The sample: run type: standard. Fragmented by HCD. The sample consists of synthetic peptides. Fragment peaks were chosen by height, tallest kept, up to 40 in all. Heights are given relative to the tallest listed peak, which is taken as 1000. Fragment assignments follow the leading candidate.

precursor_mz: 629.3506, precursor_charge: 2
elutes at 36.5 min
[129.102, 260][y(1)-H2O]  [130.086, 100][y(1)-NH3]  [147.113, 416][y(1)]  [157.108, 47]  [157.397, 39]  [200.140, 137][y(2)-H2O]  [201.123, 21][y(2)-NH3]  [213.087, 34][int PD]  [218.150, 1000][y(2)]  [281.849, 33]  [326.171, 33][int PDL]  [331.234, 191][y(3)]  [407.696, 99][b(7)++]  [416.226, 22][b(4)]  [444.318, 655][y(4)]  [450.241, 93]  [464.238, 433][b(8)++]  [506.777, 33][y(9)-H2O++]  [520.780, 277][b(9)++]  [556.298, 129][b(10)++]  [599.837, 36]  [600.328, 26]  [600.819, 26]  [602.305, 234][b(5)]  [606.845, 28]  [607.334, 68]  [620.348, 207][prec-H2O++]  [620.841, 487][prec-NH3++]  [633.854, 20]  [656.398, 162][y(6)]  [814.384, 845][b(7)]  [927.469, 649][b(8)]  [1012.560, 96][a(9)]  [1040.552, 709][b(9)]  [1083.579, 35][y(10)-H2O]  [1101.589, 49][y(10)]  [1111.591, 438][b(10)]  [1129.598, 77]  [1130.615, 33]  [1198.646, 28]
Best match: RATSWPDLIAK
Probability: 0.99
Molecular formula: C57H92N16O16; Calculated monoisotopic mass: 1256.6877 Da; Backbone bonds with an ion: 7 of 10; Order taken from the database: A2-S4, P6-D7